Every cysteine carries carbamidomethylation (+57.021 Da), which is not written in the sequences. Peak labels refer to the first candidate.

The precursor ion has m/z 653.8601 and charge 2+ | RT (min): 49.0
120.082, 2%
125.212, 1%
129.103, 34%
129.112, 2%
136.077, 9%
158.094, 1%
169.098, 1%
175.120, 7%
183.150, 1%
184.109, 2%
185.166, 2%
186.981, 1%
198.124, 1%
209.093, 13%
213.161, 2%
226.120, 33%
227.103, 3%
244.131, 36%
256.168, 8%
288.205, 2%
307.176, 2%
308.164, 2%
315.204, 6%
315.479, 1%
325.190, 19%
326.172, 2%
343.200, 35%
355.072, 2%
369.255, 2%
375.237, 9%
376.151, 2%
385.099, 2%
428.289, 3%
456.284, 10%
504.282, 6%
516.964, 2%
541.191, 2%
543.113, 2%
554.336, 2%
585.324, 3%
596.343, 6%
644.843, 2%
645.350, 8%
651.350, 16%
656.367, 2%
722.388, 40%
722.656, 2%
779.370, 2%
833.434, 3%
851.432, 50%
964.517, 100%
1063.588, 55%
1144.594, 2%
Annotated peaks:
y1: 175.120
y2: 288.205
y3: 375.237
y4: 504.282
y5: 651.350
y6: 722.388
y7: 851.432
y8: 964.517
y9: 1063.588
y10(2+): 596.343
b2: 244.131
b3: 343.200
b4: 456.284
b5: 585.324
b6: 656.367
y1-NH3: 158.094
b2-H2O: 226.120
b2-NH3: 227.103
b3-H2O: 325.190
b3-NH3: 326.172
a3: 315.204
a4: 428.289
p-NH3(2+): 645.350
int. VL-CO: 185.166
int. VL: 213.161
imm(F): 120.082
Ranked matches: {"DKVLEAFESLR": "99%"}
Molecular formula: C58H95N15O19; Precursor mass error: +9.8 ppm; Explained intensity: 81%; Cleavages seen: 10 of 10; Source protein: Tigger transposable element-derived protein 4 (TIGD4, Q8IY51); Position in protein: 61-71; Protein's organism: Homo sapiens; Observed mass: 1305.706 Da; Stretches of unproven order: none

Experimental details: The material is from Homo sapiens. enzyme=trypsin. These are HCD spectra.